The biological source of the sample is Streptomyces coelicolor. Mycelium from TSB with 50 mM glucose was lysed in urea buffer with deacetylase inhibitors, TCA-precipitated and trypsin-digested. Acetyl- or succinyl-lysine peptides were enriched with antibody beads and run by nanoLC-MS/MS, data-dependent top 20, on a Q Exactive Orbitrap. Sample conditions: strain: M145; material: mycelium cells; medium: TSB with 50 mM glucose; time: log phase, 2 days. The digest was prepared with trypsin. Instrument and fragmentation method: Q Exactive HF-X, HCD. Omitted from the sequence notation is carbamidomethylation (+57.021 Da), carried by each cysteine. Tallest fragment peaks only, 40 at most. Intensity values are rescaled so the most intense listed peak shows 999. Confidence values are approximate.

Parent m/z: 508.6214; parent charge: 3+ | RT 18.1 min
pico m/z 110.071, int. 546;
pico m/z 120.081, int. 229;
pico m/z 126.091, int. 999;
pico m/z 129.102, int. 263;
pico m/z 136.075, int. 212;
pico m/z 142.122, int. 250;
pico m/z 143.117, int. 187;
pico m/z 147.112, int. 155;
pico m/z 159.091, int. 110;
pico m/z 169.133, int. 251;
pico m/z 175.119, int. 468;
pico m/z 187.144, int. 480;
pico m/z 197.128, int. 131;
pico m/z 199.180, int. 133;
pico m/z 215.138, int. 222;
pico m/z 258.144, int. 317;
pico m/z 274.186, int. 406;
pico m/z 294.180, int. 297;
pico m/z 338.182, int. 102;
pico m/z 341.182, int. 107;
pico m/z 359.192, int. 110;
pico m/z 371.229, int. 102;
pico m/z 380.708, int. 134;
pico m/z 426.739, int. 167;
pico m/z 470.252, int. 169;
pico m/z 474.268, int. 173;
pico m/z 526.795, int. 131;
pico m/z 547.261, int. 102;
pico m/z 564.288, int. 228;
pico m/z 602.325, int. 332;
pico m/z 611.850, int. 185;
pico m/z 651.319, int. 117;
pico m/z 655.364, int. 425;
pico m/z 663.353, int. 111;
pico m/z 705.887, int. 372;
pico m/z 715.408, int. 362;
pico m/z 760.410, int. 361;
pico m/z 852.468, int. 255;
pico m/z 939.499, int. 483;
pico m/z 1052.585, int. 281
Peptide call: ITSK[Acetyl]LSHLQAEVR (0.99)
Modifications: acetylation on K4; Precursor error: -2.9 ppm; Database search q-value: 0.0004; Protein: Peptide chain release factor 2 (prfB, Q53915); Protein's organism: Streptomyces coelicolor; Observed mass: 1522.842 Da; Residues the ladder does not order: A10-E11
Fragment assignments:
imm. H: 110.071
imm. K(ac)-NH3: 126.091
imm. K(ac): 143.117
y1: 175.119
a2: 187.144
b2-H2O: 197.128
b2: 215.138
internal SK[Acetyl]: 258.144
y2: 274.186
internal LSH: 338.182
internal TSK[Acetyl]-H2O: 341.182
internal TSK[Acetyl]: 359.192
internal SK[Acetyl]L: 371.229
y7^2: 426.739
y8^2: 470.252
y4: 474.268
y9^2: 526.795
y5: 602.325
y10^2: 611.850
y11^2: 655.364
y12^2: 705.887
y6: 715.408
y7: 852.468
y8: 939.499
y9: 1052.585